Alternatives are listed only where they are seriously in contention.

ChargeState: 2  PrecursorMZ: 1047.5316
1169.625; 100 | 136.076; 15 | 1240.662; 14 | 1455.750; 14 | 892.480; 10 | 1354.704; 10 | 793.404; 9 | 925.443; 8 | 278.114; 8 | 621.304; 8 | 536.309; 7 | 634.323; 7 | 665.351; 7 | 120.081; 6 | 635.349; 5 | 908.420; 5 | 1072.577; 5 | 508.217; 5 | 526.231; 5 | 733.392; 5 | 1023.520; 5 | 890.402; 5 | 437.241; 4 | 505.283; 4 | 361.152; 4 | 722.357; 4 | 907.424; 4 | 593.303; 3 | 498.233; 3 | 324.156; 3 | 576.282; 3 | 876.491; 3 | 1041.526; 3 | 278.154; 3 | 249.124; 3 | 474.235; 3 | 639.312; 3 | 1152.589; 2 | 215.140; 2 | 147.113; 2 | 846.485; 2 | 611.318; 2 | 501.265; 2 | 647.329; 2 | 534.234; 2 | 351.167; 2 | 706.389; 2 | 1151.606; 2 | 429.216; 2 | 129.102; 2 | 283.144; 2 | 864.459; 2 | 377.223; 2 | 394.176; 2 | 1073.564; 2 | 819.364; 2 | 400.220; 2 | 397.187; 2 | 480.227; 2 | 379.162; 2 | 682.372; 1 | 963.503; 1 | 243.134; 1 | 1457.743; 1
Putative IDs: {"GGYFTLTNAPPELVEQVMK": 0.95}
PTMs: none; Elemental formula: C95H148N22O29S; Monoisotopic mass: 2093.0503 Da; Bonds covered: 14 of 18; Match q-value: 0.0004; Protein: Alanine aminotransferase, putative (TB927.1.3950, Q4GYI2); Residues: 391-409
Interpreted peaks:
1169.625  y10
136.076  immonium Y
1240.662  y11
1455.750  y13
1354.704  y12
925.443  b9
278.114  b3
621.304  b6-H2O
536.309  int. PPELV
634.323  y5
665.351  int. PPELVE
120.081  immonium F
908.420  b9-NH3
1072.577  y9
508.217  b5-H2O
526.231  b5
733.392  y6
437.241  int. PPEL
505.283  y4
722.357  b7-H2O
907.424  b9-H2O
498.233  a5
324.156  int. PPE
278.154  y2
249.124  int. FT
639.312  b6
1152.589  y10-NH3
215.140  int. TL
147.113  y1
846.485  y7
611.318  a6
1151.606  y10-H2O
129.102  y1-H2O
377.223  y3
400.220  int. LTNA
243.134  int. EL

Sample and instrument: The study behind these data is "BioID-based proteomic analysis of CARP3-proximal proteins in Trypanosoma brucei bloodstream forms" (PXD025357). Source species: Trypanosoma brucei. For digestion, trypsin was used. Data acquired on Q Exactive. Fragment m/z values are singly charged equivalents where a charge could be assigned, and as recorded otherwise.